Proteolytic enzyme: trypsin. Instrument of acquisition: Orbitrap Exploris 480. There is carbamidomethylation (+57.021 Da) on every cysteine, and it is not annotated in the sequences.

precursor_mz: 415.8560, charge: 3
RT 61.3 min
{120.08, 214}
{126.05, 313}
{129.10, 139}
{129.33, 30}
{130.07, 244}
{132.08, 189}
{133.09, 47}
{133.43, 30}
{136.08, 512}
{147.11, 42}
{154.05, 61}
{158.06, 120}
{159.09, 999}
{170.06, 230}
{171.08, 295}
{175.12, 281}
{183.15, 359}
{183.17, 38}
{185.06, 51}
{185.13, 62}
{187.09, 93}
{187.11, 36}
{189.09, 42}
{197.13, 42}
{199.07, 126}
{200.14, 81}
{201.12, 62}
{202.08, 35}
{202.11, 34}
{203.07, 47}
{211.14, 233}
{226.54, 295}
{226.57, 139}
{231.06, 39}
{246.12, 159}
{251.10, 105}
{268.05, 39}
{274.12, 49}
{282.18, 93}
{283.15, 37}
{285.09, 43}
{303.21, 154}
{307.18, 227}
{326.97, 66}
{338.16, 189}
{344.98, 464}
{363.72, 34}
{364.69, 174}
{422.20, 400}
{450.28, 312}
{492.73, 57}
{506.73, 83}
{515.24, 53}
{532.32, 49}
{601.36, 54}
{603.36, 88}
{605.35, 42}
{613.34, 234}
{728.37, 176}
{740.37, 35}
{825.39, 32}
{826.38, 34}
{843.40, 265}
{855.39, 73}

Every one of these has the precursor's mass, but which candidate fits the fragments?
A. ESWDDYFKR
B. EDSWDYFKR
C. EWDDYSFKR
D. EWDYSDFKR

It is A, ESWDDYFKR. b and y ions that find a matching peak: 10 for A, 7 for B, 3 for C and 3 for D.

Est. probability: 0.99
Identified fragments: W immonium = 159.09; Y immonium = 136.08; y6^2 = 422.20; y3 = 450.28; y1 = 175.12; y6 = 843.40; y4 = 613.34; y4^2 = 307.18; F immonium = 120.08; y5 = 728.37; y5^2 = 364.69; internal SW-CO = 246.12; y2 = 303.21; b2-H2O = 199.07; y7-NH3^2 = 506.73; y7^2 = 515.24; internal SW = 274.12; internal DD-CO = 203.07; a2 = 189.09; internal DD = 231.06; y6-NH3 = 826.38; y6-H2O = 825.39